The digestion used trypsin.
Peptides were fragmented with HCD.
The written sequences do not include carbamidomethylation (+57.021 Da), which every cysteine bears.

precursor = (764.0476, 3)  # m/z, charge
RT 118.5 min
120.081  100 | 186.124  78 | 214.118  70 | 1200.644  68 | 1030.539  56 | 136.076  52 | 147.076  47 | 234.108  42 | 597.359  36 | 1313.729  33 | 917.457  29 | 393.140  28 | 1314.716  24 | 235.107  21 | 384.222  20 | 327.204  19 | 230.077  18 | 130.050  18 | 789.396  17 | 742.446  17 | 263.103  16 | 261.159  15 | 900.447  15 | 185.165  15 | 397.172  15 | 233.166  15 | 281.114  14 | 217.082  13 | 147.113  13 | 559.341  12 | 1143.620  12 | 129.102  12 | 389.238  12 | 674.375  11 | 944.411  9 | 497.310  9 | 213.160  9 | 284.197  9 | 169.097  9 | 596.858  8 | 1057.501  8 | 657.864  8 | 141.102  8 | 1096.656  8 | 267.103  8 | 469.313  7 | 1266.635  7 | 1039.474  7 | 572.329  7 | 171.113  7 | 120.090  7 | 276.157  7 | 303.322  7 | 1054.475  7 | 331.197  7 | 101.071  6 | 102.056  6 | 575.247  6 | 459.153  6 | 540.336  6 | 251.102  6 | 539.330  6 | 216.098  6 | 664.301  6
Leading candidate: DFLGDTHASIFDASAGIQLSPK
Certainty: 65%
Peaks accounted for: 101.07 imm(Q), 120.08 imm(F), 129.10 y1-H2O, 147.11 y1, 235.11 a2, 263.10 b2, 331.20 y3, 742.45 y7, 944.41 b9, 1039.47 b10-H2O, 1057.50 b10